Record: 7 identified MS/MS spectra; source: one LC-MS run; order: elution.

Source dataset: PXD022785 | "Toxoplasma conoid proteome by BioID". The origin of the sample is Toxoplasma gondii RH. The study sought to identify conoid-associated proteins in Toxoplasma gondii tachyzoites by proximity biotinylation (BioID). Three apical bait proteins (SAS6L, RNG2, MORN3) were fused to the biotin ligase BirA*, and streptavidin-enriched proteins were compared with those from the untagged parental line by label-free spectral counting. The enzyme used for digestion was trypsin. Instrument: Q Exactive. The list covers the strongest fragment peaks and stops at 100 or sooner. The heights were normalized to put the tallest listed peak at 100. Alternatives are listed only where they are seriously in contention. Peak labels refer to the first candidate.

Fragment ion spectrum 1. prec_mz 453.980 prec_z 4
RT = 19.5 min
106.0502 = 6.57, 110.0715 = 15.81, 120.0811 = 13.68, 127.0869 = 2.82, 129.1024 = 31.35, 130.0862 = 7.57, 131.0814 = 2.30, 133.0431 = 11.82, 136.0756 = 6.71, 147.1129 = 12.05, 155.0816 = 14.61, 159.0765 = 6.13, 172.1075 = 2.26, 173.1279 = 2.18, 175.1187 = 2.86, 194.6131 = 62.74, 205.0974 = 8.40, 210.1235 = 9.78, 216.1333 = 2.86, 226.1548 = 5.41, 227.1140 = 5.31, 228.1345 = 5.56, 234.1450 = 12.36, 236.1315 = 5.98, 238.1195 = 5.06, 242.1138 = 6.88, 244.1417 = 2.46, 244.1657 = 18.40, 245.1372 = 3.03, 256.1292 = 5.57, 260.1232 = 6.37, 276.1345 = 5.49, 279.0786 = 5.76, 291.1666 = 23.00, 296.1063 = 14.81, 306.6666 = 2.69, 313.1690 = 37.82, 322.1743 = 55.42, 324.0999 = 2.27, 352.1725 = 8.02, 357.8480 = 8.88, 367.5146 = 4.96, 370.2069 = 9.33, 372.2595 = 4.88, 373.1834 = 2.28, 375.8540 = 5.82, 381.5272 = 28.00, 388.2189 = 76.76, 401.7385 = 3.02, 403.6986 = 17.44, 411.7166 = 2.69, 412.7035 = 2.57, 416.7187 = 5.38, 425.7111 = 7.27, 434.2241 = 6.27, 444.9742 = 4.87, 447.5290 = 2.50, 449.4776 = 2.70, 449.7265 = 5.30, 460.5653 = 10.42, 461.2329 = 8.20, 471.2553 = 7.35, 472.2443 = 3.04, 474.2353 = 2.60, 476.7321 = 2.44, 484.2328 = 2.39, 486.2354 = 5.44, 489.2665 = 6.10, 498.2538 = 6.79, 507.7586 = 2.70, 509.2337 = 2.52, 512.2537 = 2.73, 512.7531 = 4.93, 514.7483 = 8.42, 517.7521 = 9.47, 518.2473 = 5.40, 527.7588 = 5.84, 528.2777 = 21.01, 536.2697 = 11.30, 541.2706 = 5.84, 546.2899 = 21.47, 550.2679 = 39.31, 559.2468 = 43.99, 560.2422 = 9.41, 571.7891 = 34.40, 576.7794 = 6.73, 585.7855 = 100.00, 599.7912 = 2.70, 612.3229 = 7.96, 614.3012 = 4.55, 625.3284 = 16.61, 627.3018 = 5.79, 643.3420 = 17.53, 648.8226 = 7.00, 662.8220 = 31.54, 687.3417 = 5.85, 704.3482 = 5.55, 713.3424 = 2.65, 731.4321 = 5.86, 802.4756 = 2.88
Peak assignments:
147.1129  y1 +K
234.1450  y2 +S
291.1666  y3 +G
388.2189  y4 +P
194.6131  y4++
489.2665  y5 +T
245.1372  y5++
546.2899  y6 +G
643.3420  y7 +P
322.1743  y7++
244.1417  b2 +SR
373.1834  b3 +E
559.2468  b5 +AD
687.3417  b6 +K
412.7035  b7++ +H
486.2354  b8++ +F
514.7483  b9++ +G
550.2679  b10++ +A
585.7855  b11++ +A
662.8220  b13++ +PG
713.3424  b14++ +T
129.1024  y1-H2O
130.0862  y1-NH3
216.1333  y2-H2O
370.2069  y4-H2O
471.2553  y5-H2O
472.2443  y5-NH3
236.1315  y5-H2O++
528.2777  y6-H2O
625.3284  y7-H2O
313.1690  y7-H2O++
227.1140  b2-NH3
403.6986  b7-H2O++
576.7794  b11-H2O++
704.3482  b14-H2O++
449.4776  precursor-H2O++++
449.7265  precursor-NH3++++
127.0869  PG-CO internal
131.0814  GT-CO internal
155.0816  PG internal
159.0765  GT internal
205.0974  FG internal
238.1195  PGT-H2O internal
242.1138  PGS internal
256.1292  PGT internal
276.1345  FGA internal
110.0715  imm(H)
120.0811  imm(F)
Sequences that fit:
1. SREADKHFGAAPGTPGSK: confident
Mods: none | Order not shown by the fragments: S1-R2, A4-D5

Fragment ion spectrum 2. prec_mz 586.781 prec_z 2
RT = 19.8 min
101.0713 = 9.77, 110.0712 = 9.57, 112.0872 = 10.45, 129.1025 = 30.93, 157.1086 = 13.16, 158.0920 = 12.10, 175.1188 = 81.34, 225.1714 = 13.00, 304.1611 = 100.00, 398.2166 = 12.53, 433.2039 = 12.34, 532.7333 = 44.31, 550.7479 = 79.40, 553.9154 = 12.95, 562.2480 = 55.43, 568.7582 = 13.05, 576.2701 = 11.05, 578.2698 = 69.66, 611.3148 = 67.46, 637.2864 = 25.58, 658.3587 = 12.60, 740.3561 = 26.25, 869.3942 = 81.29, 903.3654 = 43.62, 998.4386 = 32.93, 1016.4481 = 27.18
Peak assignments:
175.1188  y1 +R
304.1611  y2 +E
433.2039  y3 +E
562.2480  y4 +E
903.3654  y7 +PED
1016.4481  y8 +L
611.3148  b5
740.3561  b6 +E
869.3942  b7 +E
998.4386  b8 +E
157.1086  y1-H2O
158.0920  y1-NH3
578.2698  precursor-NH3++
112.0872  imm(R-NH3)
Sequences that fit:
1. RLPEDEEER: confident
Mods: none | Order not shown by the fragments: P3-D5

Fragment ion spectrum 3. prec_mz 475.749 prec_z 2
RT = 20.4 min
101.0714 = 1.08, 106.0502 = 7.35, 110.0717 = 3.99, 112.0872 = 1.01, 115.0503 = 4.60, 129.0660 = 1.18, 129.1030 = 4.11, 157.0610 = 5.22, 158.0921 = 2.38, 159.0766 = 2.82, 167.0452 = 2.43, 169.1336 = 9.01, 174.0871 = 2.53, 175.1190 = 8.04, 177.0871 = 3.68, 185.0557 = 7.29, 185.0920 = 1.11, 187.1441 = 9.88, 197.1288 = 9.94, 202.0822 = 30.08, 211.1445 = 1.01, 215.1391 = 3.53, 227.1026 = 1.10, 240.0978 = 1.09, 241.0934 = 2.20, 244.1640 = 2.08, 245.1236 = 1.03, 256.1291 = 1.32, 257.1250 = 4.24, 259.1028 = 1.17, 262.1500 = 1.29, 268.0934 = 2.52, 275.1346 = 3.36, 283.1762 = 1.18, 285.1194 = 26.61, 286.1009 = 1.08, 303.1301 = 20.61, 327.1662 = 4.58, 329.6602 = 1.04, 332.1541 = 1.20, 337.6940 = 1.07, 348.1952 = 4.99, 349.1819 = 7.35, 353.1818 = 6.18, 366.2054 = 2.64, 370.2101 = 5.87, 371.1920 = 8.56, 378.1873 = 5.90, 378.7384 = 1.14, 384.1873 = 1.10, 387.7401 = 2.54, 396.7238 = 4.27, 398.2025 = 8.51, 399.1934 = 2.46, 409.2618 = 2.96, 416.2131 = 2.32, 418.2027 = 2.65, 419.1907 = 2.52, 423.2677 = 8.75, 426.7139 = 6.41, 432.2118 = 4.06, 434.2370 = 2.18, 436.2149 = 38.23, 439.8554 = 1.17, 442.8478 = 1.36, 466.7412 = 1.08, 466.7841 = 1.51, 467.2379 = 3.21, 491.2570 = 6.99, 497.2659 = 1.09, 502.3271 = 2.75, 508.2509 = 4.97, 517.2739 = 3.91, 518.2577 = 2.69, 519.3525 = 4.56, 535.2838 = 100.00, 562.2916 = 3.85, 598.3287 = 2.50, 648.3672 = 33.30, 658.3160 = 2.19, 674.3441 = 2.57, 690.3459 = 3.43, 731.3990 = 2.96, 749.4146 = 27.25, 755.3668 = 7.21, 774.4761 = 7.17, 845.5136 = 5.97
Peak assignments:
175.1190  y1 +R
262.1500  y2 +S
349.1819  y3 +S
436.2149  y4 +S
535.2838  y5 +V
648.3672  y6 +I
749.4146  y7 +T
202.0822  b2 +SN
303.1301  b3 +T
416.2131  b4 +I
158.0921  y1-NH3
245.1236  y2-NH3
332.1541  y3-NH3
418.2027  y4-H2O
419.1907  y4-NH3
517.2739  y5-H2O
518.2577  y5-NH3
731.3990  y7-H2O
366.2054  y7-H2O++
185.0557  b2-NH3
285.1194  b3-H2O
286.1009  b3-NH3
398.2025  b4-H2O
174.0871  a2
275.1346  a3
466.7412  precursor-H2O++
467.2379  precursor-NH3++
187.1441  TI-CO internal
197.1288  TI-H2O internal
215.1391  TI internal
112.0872  imm(R-NH3)
Sequences that fit:
1. SNTIVSSSR: confident
Mods: none | Order not shown by the fragments: S1-N2

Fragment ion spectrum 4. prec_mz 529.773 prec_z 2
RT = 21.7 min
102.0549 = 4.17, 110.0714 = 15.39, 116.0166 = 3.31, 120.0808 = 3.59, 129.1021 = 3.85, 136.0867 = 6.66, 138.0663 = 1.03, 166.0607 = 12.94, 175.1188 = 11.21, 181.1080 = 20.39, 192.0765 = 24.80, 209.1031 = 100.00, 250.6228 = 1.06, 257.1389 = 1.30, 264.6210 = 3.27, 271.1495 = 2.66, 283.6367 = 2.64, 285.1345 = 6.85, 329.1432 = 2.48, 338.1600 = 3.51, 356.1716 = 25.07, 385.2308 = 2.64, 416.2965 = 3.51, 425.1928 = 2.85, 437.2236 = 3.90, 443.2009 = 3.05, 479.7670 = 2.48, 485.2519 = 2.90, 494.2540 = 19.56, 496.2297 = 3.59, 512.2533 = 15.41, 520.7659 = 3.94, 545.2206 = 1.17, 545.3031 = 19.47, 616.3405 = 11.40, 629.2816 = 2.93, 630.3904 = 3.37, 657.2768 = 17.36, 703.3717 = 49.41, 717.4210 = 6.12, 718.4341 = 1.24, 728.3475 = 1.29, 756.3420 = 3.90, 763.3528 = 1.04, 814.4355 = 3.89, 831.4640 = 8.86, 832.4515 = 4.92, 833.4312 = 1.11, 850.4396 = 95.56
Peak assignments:
175.1188  y1 +R
545.3031  y5
616.3405  y6 +A
703.3717  y7 +S
850.4396  y8 +F
494.2540  y9++ +H
209.1031  b2 +AH
356.1716  b3 +F
443.2009  b4 +S
485.2519  y9-H2O++
338.1600  b3-H2O
425.1928  b4-H2O
496.2297  b5-H2O
181.1080  a2
520.7659  precursor-H2O++
257.1389  HF-CO internal
285.1345  HF internal
110.0714  imm(H)
120.0808  imm(F)
Sequences that fit:
1. AHFSAPSSVR: confident
Mods: none | Order not shown by the fragments: P6-V9
Apparently also in the isolation window: RGGPC[Carbamidomethyl]EVNSVDLKR, charge 3, m/z 529.61; its peaks: b3 271.1495, y3 416.2965, y5 630.3904, b6 657.2768, y6 717.4210, b7 756.3420, y7 831.4640

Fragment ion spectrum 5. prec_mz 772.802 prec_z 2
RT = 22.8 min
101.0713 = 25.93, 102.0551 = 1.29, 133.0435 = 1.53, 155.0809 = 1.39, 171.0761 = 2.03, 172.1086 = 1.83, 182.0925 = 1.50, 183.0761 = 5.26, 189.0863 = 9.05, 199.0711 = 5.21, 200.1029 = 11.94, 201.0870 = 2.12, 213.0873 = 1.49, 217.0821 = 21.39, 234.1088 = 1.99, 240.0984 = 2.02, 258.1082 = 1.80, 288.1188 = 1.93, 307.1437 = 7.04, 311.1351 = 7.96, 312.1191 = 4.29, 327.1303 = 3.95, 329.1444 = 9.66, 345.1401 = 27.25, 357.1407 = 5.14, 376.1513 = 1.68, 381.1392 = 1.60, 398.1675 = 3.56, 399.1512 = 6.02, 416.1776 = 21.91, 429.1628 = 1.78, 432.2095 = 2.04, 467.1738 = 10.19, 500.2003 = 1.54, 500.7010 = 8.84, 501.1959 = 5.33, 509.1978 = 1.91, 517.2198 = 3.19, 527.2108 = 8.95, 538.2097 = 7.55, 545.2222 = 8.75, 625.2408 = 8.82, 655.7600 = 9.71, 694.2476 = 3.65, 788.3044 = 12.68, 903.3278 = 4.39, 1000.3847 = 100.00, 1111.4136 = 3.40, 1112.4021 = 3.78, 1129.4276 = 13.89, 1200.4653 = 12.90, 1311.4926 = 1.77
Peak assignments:
307.1437  y2 +C[Carbamidomethyl]K
467.1738  y3 +C[Carbamidomethyl]
538.2097  y4 +A
625.2408  y5 +S
788.3044  y6 +Y
903.3278  y7 +D
1000.3847  y8 +P
500.7010  y8++
1129.4276  y9 +E
1200.4653  y10 +A
217.0821  b2 +SE
345.1401  b3 +Q
416.1776  b4 +A
545.2222  b5 +E
1111.4136  y9-H2O
1112.4021  y9-NH3
1311.4926  y11-NH3
655.7600  y11-H2O++
199.0711  b2-H2O
327.1303  b3-H2O
398.1675  b4-H2O
399.1512  b4-NH3
527.2108  b5-H2O
189.0863  a2
172.1086  QA-CO internal
183.0761  AE-H2O internal
200.1029  QA internal
201.0870  AE internal
213.0873  PD internal
240.0984  EQ-H2O internal
258.1082  EQ internal
311.1351  EQA-H2O internal
329.1444  EQA internal
376.1513  PDY internal
694.2476  PDYSAC[Carbamidomethyl] internal
101.0713  imm(Q)
102.0551  imm(E)
133.0435  imm(C(cam))
Sequences that fit:
1. SEQAEPDYSAC[Carbamidomethyl]C[Carbamidomethyl]K: confident
Mods: carbamidomethylation on C11 and carbamidomethylation on C12 | Order not shown by the fragments: S1-E2, C12-K13

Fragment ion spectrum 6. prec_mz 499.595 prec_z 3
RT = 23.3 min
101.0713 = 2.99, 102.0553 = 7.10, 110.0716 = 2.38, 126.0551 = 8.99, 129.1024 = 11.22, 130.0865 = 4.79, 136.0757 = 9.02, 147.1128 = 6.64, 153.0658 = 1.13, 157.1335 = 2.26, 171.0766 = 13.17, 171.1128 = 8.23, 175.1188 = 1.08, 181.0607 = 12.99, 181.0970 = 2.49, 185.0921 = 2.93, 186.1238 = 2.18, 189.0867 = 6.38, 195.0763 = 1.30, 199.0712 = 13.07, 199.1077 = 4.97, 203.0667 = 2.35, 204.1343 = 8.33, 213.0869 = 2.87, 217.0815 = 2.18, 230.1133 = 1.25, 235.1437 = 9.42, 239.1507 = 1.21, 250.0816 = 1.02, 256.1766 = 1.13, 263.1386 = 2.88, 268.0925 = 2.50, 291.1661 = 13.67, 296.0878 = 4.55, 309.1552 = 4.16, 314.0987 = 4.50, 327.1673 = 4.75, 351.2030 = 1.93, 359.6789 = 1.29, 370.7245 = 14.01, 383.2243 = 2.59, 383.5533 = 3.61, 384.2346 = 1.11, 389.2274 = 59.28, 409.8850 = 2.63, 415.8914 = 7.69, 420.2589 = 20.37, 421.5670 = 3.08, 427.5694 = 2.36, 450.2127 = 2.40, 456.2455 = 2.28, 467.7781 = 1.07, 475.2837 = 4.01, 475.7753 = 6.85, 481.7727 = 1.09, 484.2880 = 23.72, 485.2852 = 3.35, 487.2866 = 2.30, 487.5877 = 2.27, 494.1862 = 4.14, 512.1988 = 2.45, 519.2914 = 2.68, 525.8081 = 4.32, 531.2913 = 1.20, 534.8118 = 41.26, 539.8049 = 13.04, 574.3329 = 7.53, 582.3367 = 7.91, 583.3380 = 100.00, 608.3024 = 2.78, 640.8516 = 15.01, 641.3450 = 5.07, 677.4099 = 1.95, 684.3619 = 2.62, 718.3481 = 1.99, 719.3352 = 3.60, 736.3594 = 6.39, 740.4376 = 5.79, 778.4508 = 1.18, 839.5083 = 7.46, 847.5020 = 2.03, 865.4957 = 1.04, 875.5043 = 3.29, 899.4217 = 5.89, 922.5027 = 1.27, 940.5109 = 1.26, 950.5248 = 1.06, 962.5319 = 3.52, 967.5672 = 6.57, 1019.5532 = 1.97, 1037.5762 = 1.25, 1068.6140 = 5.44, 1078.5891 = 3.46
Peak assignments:
147.1128  y1 +K
204.1343  y2 +G
291.1661  y3 +S
487.2866  y5 +PV
740.4376  y7 +RP
370.7245  y7++
839.5083  y8 +V
420.2589  y8++
967.5672  y9 +Q
484.2880  y9++
1068.6140  y10 +T
534.8118  y10++
583.3380  y11++ +P
389.2274  y11+++
640.8516  y12++ +D
427.5694  y12+++
684.3619  y13++ +S
217.0815  b2 +ES
129.1024  y1-H2O
130.0865  y1-NH3
186.1238  y2-H2O
235.1437  y5-H2O++
475.2837  y9-H2O++
475.7753  y9-NH3++
525.8081  y10-H2O++
574.3329  y11-H2O++
199.0712  b2-H2O
314.0987  b3-H2O
512.1988  b5-H2O
102.0553  a1
189.0867  a2
171.1128  PT-CO internal
181.0970  PT-H2O internal
185.0921  DP-CO internal
199.1077  PT internal
203.0667  SD internal
213.0869  DP internal
230.1133  TQ internal
256.1766  VR internal
309.1552  PTQ-H2O internal
327.1673  PTQ internal
384.2346  QVR internal
485.2852  TQVR internal
582.3367  PTQVR internal
101.0713  imm(Q)
Sequences that fit:
1. ESDPTQVRPPVSGK: confident
Mods: none | Order not shown by the fragments: R8-P9, P10-V11
Apparently also in the isolation window: VYQQEGFK, charge 2, m/z 499.75; its peaks: b2 263.1386, y3 351.2030, y5 608.3024, y6 736.3594, y7 899.4217

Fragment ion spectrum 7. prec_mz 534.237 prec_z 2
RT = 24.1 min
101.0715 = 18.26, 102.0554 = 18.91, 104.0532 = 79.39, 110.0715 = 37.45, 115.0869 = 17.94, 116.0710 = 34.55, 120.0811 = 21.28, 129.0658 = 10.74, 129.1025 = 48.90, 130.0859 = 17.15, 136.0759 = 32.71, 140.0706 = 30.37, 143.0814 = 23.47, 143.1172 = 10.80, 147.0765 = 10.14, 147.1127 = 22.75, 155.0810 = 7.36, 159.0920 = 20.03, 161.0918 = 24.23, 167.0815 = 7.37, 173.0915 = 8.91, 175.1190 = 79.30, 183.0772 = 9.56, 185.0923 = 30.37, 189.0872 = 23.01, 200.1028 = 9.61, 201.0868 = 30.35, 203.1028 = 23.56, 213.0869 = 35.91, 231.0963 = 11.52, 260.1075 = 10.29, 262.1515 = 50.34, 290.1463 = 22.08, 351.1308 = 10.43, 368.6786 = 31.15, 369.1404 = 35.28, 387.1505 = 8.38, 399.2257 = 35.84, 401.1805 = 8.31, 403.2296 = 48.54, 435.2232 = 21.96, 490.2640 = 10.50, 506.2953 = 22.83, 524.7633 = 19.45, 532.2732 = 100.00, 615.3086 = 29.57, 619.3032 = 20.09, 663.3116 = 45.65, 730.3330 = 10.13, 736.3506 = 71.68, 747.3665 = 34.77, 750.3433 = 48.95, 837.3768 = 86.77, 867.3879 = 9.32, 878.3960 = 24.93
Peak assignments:
175.1190  y1 +R
290.1463  y2 +D
403.2296  y3 +L
532.2732  y4 +E
663.3116  y5 +M
750.3433  y6 +S
837.3768  y7 +S
231.0963  b2 +ET
213.0869  b2-H2O
387.1505  b4-H2O
102.0554  a1
203.1028  a2
104.0532  imm(M)
Sequences that fit:
1. ETSSMELDR: confident
Mods: none | Order not shown by the fragments: E1-T2